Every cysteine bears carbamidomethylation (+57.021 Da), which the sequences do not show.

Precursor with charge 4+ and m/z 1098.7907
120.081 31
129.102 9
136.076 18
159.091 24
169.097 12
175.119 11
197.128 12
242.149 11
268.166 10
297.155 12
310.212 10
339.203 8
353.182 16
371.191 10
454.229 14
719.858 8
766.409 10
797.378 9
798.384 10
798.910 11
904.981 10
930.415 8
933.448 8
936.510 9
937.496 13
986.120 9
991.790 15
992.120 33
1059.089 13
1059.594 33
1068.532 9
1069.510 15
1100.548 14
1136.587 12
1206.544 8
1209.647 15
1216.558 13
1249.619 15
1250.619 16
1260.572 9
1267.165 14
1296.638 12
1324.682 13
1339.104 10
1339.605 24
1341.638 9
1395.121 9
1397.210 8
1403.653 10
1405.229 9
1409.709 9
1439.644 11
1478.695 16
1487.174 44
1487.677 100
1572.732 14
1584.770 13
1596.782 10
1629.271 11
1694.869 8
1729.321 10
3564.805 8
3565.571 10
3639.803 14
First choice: no confident match
Observed mass: 4391.134 Da

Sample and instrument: The study tests bulk oilseed protein isolates from rapeseed, cottonseed and soybean as cheap replacements for recombinant albumin in serum-free media for bovine muscle stem cells. The isolates were characterized by shotgun proteomics to relate their protein composition to their function in culture. The sample: organism: Brassica napus; material: rapeseed protein isolate; extract: alkaline extraction, acid precipitation, soluble at pH 7.2, ultrafiltration 3 kDa. Digest: trypsin. The instrument in this experiment was Orbitrap Exploris 480; ions were fragmented by HCD.